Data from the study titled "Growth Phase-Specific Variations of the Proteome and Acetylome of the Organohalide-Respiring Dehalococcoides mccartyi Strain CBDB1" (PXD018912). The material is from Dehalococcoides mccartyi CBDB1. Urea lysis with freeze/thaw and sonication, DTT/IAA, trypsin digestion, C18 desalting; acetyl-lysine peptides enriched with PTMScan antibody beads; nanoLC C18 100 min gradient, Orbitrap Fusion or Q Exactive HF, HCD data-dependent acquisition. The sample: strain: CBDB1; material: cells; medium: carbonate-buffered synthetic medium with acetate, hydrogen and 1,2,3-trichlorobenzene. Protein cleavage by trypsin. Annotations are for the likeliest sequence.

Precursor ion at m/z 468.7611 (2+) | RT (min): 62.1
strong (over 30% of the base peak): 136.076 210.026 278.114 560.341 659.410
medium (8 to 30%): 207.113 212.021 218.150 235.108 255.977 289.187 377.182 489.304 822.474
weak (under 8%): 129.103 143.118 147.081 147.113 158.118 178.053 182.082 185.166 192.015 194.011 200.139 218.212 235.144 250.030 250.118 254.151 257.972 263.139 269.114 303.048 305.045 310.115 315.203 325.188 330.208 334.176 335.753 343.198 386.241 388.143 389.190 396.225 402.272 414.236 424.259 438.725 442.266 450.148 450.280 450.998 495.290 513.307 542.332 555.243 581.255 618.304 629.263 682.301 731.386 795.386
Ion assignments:
y1 +K	147.113
y2 +A	218.150
y3 +A	289.187
y4 +L	402.272
y5 +S	489.304
y6 +A	560.341
y7 +V	659.410
y7^2	330.208
y8 +Y	822.474
b2 +(+43.01)-AY	278.114
b3 +V	377.182
y1-18	129.103
y2-18	200.139
y6-18	542.332
a2	250.118
internal YV-28	235.144
internal YV	263.139
internal YVA	334.176
internal ASLA	343.198
Imm-Y	136.076
Call: (+43.01)-AYVASLAAK 0.85
Monoisotopic mass: 935.5076 Da; Error: +0.0 ppm; Matched intensity: 67%; Cleavages seen: 8 of 8; Protein: Uncharacterized protein (cbdbA837, A0A916P4V5); Position in protein: 52-60; Organism: Dehalococcoides mccartyi; Residues whose order the peaks leave open: none